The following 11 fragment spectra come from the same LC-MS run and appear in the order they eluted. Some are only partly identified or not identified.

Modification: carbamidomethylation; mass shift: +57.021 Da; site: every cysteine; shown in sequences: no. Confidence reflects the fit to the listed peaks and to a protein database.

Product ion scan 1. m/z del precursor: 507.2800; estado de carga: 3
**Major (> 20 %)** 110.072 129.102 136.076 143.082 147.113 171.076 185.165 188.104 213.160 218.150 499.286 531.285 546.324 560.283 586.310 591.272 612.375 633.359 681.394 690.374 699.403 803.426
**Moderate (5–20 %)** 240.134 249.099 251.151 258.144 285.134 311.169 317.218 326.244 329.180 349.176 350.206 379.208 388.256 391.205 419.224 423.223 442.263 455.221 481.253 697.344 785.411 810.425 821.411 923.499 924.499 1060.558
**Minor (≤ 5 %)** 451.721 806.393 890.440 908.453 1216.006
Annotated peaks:
147.113  y1 +K
218.150  y2 +A
317.218  y3 +V
388.256  y4 +A
546.324  y6 +GT
633.359  y7 +S
690.374  y8 +G
821.411  y9 +M
908.453  y10 +S
329.180  b3 +KAE
442.263  b4 +I
499.286  b5 +G
612.375  b6 +I
699.403  b7 +S
350.206  b7++
129.102  y1-H2O
890.440  y10-H2O
1060.558  y12-H2O
311.169  b3-H2O
681.394  b7-H2O
240.134  internal GIS-H2O
258.144  internal GIS
Proposed peptide: KAEIGISMGSGTAVAK, fairly confident, 90%
Modified residues: none | Precursor mass error: +7.0 ppm | Protein's organism: Caenorhabditis elegans

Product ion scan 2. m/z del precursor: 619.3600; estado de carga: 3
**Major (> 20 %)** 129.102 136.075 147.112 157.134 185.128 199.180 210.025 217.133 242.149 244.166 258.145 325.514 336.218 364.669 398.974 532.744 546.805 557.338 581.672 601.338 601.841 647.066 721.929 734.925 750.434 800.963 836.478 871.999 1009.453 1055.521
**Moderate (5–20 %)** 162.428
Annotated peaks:
147.112  y1 +K
601.338  y11++
721.929  y13++ +KL
750.434  y14++ +G
800.963  y15++ +T
836.478  y16++ +A
871.999  y17++ +A
581.672  y17+++
185.128  b2 +LA
734.925  b15++
129.102  y1-H2O
258.145  y2-NH3
157.134  a2
242.149  internal LQ
601.841  y11++ isotope
Proposed peptide: LAATGKLPARPASSFLQK, fairly confident, 90%
Modified residues: none | Precursor mass error: -5.3 ppm | Protein's organism: Caenorhabditis elegans

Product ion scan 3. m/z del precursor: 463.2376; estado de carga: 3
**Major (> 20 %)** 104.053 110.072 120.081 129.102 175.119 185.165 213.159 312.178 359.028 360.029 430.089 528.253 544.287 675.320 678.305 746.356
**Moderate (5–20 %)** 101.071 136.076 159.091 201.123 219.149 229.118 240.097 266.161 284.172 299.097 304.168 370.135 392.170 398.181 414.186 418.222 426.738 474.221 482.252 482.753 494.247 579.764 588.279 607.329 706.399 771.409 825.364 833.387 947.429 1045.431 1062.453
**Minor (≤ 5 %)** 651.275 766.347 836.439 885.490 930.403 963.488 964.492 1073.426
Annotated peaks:
175.119  y1 +R
312.178  y2 +H
528.253  y4 +SE
675.320  y5 +F
746.356  y6 +A
833.387  y7 +S
947.429  y8 +N
474.221  y8++
1062.453  y9 +D
588.279  y10++ +L
213.159  b2 +IV
930.403  y8-NH3
1045.431  y9-NH3
579.764  y10-NH3++
185.165  a2
201.123  internal LD-CO
229.118  internal LD
110.072  immonium H
120.081  immonium F
Proposed peptide: IVLDNSAFSEHR, confident, 99%
Modified residues: none | Precursor mass error: +1.3 ppm | Protein's organism: Caenorhabditis elegans
Another precursor seems to contribute: RHEALVEQLGGIPYHK (4+), giving y2 284.172, b4 494.247, y4 544.287, b5 607.329, b6 706.399, y7 771.409

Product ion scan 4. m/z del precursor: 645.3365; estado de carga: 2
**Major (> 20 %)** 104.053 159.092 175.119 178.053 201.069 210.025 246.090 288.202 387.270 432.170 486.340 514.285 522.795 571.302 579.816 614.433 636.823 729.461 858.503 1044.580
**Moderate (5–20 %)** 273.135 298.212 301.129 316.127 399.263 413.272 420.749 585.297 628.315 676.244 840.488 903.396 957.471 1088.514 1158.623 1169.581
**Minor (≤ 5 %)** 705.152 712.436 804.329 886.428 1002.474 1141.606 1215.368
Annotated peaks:
175.119  y1 +R
288.202  y2 +I
387.270  y3 +V
486.340  y4 +V
614.433  y5 +K
729.461  y6 +D
858.503  y7 +E
1044.580  y8 +W
522.795  y8++
1158.623  y9 +N
579.816  y9++
246.090  b2 +MN
432.170  b3 +W
676.244  b5 +ED
804.329  b6 +K
903.396  b7 +V
1002.474  b8 +V
712.436  y6-NH3
840.488  y7-H2O
420.749  y7-H2O++
514.285  y8-NH3++
1141.606  y9-NH3
571.302  y9-NH3++
636.823  p-NH3++
273.135  internal NW-CO
301.129  internal NW
316.127  internal WE
104.053  immonium M
159.092  immonium W
Proposed peptide: MNWEDKVVIR, confident, 99%
Modified residues: none | Precursor mass error: -1.0 ppm | Protein's organism: Caenorhabditis elegans

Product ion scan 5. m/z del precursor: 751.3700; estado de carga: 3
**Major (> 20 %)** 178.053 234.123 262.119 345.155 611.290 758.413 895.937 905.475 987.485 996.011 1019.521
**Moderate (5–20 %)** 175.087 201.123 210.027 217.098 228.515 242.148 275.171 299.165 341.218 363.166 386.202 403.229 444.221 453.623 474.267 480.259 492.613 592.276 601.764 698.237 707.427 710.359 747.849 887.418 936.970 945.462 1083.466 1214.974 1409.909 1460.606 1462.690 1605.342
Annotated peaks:
275.171  y3 +GAK
403.229  y4 +Q
474.267  y5 +A
758.413  y8 +GNL
905.475  y9 +F
1019.521  y10 +N
895.937  y18++
945.462  y19++ +V
996.011  y20++ +T
262.119  b2 +NF
363.166  b3 +T
747.849  b14++
201.123  y2-NH3
386.202  y4-NH3
887.418  y18-NH3++
936.970  y19-NH3++
987.485  y20-NH3++
345.155  b3-H2O
444.221  b4-H2O
234.123  a2
Proposed peptide: NFTVSNKGDQAANFGNLAQGAK, fairly confident, 90%
Modified residues: none | Precursor mass error: -4.4 ppm | Protein's organism: Caenorhabditis elegans

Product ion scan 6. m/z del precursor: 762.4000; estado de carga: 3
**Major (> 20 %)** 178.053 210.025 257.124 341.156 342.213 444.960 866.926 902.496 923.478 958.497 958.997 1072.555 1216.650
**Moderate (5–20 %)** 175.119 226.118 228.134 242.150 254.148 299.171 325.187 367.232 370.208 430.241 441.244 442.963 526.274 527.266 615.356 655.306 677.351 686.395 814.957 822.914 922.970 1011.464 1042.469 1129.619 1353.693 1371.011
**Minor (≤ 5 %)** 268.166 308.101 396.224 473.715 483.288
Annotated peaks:
175.119  y1 +R
902.496  y7
1129.619  y9 +NL
1216.650  y10 +S
1353.693  y11 +H
677.351  y11++
822.914  y14++ +YGA
922.970  y16++ +LS
958.497  y17++ +A
257.124  b4
370.208  b5 +I
441.244  b6 +A
526.274  b12-H2O++
342.213  a5
228.134  internal GGI
242.150  internal GIA
299.171  internal AGGI
923.478  y16++ isotope
958.997  y17++ isotope
Proposed peptide: AAGGIALSYGAHSNLCINQIVR, fairly confident, 90%
Modified residues: only the fixed ones | Precursor mass error: +1.5 ppm | Protein's organism: Caenorhabditis elegans

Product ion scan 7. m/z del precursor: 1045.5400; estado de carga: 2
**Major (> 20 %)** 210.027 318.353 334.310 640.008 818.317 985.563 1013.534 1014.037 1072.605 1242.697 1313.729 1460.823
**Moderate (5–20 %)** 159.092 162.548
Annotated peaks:
985.563  y9
1072.605  y10 +S
1242.697  y12 +GL
1313.729  y13 +A
1013.534  p-CH4SO++
1014.037  p-CH4SO++ isotope
Proposed peptide: AKEEM[Oxidation]TAAGLSPESIEGILK, tentative, 60%

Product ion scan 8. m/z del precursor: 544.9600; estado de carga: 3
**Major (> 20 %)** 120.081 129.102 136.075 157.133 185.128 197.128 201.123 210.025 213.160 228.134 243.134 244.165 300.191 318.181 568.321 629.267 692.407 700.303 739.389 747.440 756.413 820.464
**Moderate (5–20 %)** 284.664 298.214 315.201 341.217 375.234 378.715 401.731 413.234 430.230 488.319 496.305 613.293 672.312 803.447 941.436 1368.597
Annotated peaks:
375.234  y3 +LSR
488.319  y4 +L
692.407  y6 +FG
820.464  y7 +Q
629.267  b6
700.303  b7 +A
941.436  b9 +LQ
803.447  y7-NH3
401.731  y7-H2O++
739.389  y14-H2O++
672.312  a7
318.181  internal FGL
120.081  immonium F
Proposed peptide: HFSAGEALQFGLLSR, fairly confident, 90%
Modified residues: none | Precursor mass error: +9.9 ppm | Protein's organism: Caenorhabditis elegans

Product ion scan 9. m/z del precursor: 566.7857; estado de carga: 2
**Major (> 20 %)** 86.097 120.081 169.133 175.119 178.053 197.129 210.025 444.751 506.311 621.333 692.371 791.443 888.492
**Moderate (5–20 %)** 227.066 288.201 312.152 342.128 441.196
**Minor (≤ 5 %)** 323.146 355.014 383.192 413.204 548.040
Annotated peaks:
175.119  y1 +R
506.311  y4 +FLA
621.333  y5 +D
692.371  y6 +A
791.443  y7 +V
888.492  y8 +P
444.751  y8++
342.128  b3 +[Acetyl]-SDP
441.196  b4 +V
227.066  b2-H2O
413.204  a4
169.133  internal PV-CO
197.129  internal PV
312.152  internal DPV
383.192  internal DPVA
86.097  immonium L/I
120.081  immonium F
Proposed peptide: [Acetyl]-SDPVADFLAR, confident, 99%
Modified residues: acetylation on the N-terminus | Precursor mass error: +0.7 ppm | Protein's organism: Caenorhabditis elegans

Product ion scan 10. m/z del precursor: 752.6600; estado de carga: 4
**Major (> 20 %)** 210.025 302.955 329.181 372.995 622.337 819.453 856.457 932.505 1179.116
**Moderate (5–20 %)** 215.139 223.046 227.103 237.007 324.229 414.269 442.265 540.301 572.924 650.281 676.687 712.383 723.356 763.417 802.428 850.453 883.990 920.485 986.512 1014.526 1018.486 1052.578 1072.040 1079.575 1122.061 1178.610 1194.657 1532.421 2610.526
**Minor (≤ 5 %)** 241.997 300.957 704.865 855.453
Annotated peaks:
802.428  y6
1052.578  y8 +HL
1194.657  y10 +AA
712.383  y12++ +TQ
819.453  y14++ +LT
932.505  y16++ +PE
1122.061  y19++ +TDY
1178.610  y20++ +L
215.139  b2 +TL
329.181  b3 +N
442.265  b4 +I
414.269  a4
324.229  internal IPI
540.301  internal PILTD
1179.116  y20++ isotope
Proposed peptide: TLNIPILTDYPELTTQAAHLEELQKR, fairly confident, 90%
Modified residues: none | Precursor mass error: +2.8 ppm | Protein's organism: Caenorhabditis elegans

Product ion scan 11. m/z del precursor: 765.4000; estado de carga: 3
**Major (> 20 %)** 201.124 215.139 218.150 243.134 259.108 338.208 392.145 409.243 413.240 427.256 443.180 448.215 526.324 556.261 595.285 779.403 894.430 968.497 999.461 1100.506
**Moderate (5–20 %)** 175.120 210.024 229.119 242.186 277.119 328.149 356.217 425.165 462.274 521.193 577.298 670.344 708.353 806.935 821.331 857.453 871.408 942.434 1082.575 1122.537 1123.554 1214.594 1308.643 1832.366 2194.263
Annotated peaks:
218.150  y2 +KA
462.274  y4 +ML
577.298  y5 +D
708.353  y6 +M
871.408  y7 +Y
942.434  y8 +A
999.461  y9 +G
1100.506  y10 +T
243.134  b2 +EL
356.217  b3 +L
427.256  b4 +A
526.324  b5 +V
968.497  b9
201.124  y2-NH3
338.208  b3-H2O
409.243  b4-H2O
215.139  a2
229.119  internal DL
242.186  internal LK
328.149  internal PET
443.180  internal PETD
556.261  internal PETDL
Proposed peptide: ELLAVPETDLLTGAYMDMLKA, fairly confident, 90%
Modified residues: none | Precursor mass error: +8.5 ppm | Protein's organism: Caenorhabditis elegans

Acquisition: Organism: Caenorhabditis elegans. The sample: material: whole worms; extract: tryptic digest of worm lysate. Digestion enzyme: trypsin. What were the spectra measured on? Q Exactive.